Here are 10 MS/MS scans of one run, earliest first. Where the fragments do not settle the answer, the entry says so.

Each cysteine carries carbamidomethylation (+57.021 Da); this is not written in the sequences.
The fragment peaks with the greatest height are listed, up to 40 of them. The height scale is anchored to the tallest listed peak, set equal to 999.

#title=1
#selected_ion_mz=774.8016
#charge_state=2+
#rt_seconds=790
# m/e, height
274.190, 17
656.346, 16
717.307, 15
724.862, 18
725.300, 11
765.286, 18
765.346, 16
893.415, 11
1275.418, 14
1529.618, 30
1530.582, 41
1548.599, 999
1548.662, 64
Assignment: DDDRY[+79.9663]EQASDVR 50%; or DDDRYEQAS[+79.9663]DVR 10%
Annotation under the best match: y2 at 274.19 | b10 at 1275.42 | parent at 1548.60

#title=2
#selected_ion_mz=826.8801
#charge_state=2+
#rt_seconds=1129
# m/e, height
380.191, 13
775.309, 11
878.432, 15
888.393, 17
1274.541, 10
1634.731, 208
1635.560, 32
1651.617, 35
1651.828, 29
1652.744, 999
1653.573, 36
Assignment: EHIEQQIQTY[+79.9663]QR 75%; or EHIEQQIQT[+79.9663]YQR 15%
Annotation under the best match: y5 at 775.31 | y6 at 888.39 | b3 at 380.19 | b7 at 878.43 | parent at 1652.74

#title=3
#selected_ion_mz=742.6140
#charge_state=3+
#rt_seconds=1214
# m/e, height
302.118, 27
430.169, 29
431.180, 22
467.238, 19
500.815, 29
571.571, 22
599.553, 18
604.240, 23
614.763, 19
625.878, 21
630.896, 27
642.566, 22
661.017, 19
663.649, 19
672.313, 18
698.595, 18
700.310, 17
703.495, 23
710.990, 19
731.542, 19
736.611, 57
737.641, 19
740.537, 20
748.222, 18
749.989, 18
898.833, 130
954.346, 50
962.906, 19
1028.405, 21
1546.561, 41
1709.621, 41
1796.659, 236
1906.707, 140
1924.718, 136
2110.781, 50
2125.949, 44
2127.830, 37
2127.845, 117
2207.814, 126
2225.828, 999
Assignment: DWQSYY[+79.9663]Y[+79.9663]HHPQDRDR 80%
Annotation: y10 at 1546.56 | y11 at 1709.62 | y12 at 1796.66 | y12++ at 898.83 | y12+++ at 599.55 | y13 at 1924.72 | y14 at 2110.78 | b2 at 302.12 | b3 at 430.17 | y5-NH3 at 672.31 | y13-H2O at 1906.71 | y13-NH3++ at 954.35 | parent-H2O+++ at 736.61 | parent at 2225.83

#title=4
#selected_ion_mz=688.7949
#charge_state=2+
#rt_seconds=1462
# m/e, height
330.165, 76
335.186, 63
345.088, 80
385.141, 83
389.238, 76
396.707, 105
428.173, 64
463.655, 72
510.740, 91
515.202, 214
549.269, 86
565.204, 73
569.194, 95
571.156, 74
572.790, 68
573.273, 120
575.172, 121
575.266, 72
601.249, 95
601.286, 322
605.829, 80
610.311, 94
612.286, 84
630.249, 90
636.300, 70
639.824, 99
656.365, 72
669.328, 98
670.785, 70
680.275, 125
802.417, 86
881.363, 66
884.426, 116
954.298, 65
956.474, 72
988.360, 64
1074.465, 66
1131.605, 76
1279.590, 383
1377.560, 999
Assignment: Y[+79.9663]TTEFHELEK 80%; or YT[+79.9663]TEFHELEK 5%
Annotation under the best match: y3 at 389.24 | y6 at 802.42 | b2 at 345.09 | b4 at 575.17 | b7 at 988.36 | parent-NH3++ at 680.28

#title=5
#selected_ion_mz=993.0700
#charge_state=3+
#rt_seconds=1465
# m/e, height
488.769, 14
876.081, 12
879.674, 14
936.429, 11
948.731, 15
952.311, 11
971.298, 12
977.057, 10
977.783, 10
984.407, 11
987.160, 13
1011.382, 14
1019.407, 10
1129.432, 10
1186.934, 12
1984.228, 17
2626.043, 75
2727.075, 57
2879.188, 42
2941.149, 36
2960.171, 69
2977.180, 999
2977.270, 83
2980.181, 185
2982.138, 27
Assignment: none found

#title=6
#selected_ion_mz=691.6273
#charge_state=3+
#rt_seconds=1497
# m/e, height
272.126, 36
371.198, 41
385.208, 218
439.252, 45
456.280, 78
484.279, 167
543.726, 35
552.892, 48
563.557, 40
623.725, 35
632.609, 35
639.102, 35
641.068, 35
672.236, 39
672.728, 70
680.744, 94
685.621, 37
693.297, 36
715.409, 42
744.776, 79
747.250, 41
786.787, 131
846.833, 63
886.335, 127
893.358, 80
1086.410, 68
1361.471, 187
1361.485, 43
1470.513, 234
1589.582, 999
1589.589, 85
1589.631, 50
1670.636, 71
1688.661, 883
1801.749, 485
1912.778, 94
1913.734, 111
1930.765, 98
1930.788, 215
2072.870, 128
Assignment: AAELVTQNCEAY[+79.9663]EAHMR 99%
PTMs: phosphorylation on Y12
Calculated mass: 2071.8493 Da
Matched intensity: 56%
Annotation: y6 at 886.34 | y8 at 1086.41 | y9++ at 623.73 | y10++ at 680.74 | y11++ at 744.78 | y12 at 1589.59 | y13 at 1688.66 | y14 at 1801.75 | y15 at 1930.79 | b3 at 272.13 | b4 at 385.21 | b5 at 484.28 | y10-NH3++ at 672.24 | y12-NH3++ at 786.79 | y13-H2O at 1670.64 | y15-H2O at 1912.78 | a5 at 456.28 | parent-H2O+++ at 685.62 | parent at 2072.87

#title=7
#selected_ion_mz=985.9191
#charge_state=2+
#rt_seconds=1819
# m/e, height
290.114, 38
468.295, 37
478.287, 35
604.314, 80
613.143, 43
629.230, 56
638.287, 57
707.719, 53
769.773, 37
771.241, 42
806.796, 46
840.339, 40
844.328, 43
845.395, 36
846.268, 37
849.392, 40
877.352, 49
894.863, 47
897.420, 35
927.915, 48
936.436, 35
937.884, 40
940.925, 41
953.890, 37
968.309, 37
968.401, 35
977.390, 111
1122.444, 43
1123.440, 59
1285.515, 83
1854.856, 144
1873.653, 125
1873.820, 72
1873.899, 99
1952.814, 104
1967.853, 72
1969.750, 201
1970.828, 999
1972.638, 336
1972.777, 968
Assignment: ALVNCQYSSATFS[+79.9663]TGER 60%; or ALVNCQYSSATFST[+79.9663]GER 25%
Annotation under the best match: y5 at 629.23 | y7 at 877.35 | y10 at 1122.44 | y11 at 1285.52 | y14++ at 844.33 | b7 at 849.39 | b8 at 936.44 | parent-NH3++ at 977.39 | parent at 1970.83 | y10 13C at 1123.44

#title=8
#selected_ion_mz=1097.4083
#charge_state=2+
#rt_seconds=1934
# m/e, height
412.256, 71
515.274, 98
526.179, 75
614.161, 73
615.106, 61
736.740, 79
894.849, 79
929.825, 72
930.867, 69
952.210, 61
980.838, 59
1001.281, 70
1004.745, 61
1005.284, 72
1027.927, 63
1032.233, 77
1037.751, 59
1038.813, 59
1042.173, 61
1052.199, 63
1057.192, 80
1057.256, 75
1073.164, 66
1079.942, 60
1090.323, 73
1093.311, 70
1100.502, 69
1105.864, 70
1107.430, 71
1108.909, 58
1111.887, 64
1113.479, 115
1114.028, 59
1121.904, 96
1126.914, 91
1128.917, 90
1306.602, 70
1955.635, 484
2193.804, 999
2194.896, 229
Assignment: ESSEEEY[+79.9663]DSGVEEEGWPR 35%; or ESSEEEYDS[+79.9663]GVEEEGWPR 15%
Annotation under the best match: y4 at 515.27 | parent at 2193.80

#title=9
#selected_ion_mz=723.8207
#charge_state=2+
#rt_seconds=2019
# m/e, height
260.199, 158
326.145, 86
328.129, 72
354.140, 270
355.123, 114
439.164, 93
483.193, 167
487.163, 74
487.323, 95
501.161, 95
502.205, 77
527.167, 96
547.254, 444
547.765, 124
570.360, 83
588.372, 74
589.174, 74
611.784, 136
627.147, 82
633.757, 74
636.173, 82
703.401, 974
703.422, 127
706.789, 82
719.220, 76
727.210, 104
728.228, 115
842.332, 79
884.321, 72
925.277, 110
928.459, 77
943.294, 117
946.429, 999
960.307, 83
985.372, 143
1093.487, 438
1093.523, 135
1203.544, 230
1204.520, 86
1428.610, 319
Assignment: [-17.0265]-QNQFY[+79.9663]DTQVIK 99%
PTMs: cyclisation to pyroglutamate on the N-terminus and phosphorylation on Y5
Calculated mass: 1445.6228 Da
Matched intensity: 64%
Annotation: y2 at 260.20 | y4 at 487.32 | y5 at 588.37 | y6 at 703.40 | y7 at 946.43 | y8 at 1093.49 | y8++ at 547.25 | b3 at 354.14 | b7 at 960.31 | y5-H2O at 570.36 | y9-H2O at 1203.54 | y9-NH3 at 1204.52 | b4-H2O at 483.19 | b5-NH3 at 727.21 | b7-NH3 at 943.29 | a3 at 326.15

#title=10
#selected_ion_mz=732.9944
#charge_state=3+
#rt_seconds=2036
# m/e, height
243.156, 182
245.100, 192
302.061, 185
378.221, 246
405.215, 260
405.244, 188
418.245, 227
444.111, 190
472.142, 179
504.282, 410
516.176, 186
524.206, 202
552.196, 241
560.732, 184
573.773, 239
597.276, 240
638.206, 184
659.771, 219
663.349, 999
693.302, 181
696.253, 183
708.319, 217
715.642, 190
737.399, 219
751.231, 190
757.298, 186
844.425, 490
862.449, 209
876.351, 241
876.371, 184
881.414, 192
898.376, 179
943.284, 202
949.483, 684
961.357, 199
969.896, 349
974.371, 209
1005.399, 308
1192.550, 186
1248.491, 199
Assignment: GLAYVEY[+79.9663]ENESQASQAVMK 90%
PTMs: phosphorylation on Y7
Calculated mass: 2195.9446 Da
Matched intensity: 43%
Annotation: y6 at 663.35 | y8 at 862.45 | y9 at 949.48 | y11 at 1192.55 | b4 at 405.22 | b5 at 504.28 | b7 at 876.35 | b8 at 1005.40 | b10 at 1248.49 | y8-H2O at 844.43 | y16-NH3++ at 969.90

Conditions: Derived from Homo sapiens. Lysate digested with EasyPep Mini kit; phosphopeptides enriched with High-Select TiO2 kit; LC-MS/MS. Conditions of this sample: strain: HEK293T; material: cell lysate; extract: TiO2 phosphopeptide enrichment. Cleavage enzyme: trypsin.